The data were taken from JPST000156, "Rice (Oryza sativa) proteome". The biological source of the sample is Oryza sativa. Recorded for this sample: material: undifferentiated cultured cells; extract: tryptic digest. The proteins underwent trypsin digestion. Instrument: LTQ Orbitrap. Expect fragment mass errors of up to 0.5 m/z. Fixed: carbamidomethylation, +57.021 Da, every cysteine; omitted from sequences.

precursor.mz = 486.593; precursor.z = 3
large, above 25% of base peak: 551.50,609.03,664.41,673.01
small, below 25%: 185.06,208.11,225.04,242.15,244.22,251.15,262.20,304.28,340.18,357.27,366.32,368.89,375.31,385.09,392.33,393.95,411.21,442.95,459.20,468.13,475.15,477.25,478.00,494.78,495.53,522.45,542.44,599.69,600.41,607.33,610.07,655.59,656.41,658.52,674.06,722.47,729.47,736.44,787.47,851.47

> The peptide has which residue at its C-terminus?
Lysine (K)

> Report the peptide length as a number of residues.
Length: 12 residues.

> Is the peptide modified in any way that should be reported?
Modifications to report: none.

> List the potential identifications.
{"IQDIHEISFIDK": "99%"}

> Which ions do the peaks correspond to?
mz,ion
609.03,y10²⁺
673.01,y11²⁺
551.50,y9²⁺
494.78,y8²⁺
851.47,y7
368.89,b6²⁺
242.15,b2
722.47,y6
607.33,b5
262.20,y2
736.44,b6

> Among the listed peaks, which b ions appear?
b2, b5 and b6.

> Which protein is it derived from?
Carbamoyl phosphate synthase arginine-specific large chain, chloroplastic (CARB, B9EXM2), residues 519 to 530.